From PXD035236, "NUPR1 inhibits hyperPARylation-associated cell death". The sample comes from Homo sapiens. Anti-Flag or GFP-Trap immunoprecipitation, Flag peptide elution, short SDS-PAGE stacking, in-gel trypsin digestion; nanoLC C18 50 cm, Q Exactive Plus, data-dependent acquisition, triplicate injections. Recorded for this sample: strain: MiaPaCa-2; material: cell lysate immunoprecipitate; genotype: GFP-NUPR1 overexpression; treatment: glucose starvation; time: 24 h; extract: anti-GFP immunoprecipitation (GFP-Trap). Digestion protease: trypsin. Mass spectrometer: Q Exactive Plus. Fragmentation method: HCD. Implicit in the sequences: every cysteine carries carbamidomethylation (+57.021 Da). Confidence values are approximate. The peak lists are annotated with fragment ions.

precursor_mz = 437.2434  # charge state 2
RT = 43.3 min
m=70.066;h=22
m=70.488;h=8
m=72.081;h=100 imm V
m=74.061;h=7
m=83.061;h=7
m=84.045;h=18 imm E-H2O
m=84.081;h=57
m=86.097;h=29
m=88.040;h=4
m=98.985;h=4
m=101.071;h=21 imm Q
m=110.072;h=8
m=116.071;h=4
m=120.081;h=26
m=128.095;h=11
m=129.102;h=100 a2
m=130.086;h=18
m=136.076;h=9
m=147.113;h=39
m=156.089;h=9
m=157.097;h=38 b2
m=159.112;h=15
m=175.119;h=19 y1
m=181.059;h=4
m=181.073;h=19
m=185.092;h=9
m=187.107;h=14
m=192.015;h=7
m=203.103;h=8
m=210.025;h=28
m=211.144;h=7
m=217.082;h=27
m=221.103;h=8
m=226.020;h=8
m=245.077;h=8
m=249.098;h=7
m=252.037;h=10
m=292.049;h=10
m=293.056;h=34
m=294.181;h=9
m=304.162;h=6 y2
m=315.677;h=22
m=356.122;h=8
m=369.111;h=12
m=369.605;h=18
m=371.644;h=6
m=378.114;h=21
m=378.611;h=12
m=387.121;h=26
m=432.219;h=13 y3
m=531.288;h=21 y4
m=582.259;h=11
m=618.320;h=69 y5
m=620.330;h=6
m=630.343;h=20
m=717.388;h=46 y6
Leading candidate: GVVSVQER, probability 99%
Precursor error: +0.8 ppm | Matched intensity: 41% | Cleavages seen: 6 of 7 | Protein: Uncharacterized protein KIAA1671 (KIAA1671, Q9BY89) | Location: 475-482 | Organism: Homo sapiens | Observed mass: 872.472 Da